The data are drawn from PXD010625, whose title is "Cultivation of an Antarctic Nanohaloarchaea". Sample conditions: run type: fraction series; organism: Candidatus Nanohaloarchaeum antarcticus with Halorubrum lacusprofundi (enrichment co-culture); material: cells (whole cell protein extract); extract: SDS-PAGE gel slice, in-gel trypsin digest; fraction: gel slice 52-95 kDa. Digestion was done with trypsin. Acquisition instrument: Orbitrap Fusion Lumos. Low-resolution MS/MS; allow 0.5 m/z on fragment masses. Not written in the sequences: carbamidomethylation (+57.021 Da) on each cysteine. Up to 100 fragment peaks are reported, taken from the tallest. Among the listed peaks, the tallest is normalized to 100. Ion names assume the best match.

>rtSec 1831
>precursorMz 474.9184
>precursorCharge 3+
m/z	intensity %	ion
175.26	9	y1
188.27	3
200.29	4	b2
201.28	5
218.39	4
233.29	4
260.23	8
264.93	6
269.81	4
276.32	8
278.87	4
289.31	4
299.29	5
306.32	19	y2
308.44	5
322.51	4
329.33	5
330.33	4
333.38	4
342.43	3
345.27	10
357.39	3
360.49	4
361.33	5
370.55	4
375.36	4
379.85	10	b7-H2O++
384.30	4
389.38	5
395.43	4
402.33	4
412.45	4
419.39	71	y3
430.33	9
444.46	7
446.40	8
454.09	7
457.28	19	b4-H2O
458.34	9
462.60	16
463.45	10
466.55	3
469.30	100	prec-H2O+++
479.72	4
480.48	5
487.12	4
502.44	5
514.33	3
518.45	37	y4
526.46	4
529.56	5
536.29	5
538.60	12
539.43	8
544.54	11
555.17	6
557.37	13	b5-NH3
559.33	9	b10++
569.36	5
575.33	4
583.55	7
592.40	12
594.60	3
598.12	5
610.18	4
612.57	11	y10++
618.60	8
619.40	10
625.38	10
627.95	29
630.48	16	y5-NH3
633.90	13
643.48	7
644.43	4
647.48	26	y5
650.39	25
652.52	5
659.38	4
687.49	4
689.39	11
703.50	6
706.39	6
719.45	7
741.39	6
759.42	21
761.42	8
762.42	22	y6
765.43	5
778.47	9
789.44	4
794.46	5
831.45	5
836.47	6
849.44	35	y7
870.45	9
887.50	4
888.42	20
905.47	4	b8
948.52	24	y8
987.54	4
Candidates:
#1 QAFKVSDEVLMR (99%)
Modifications: none
Theoretical neutral mass: 1421.7337 Da
Explained intensity: 43%
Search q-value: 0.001
Order not shown by the fragments: Q1-A2, F3-K4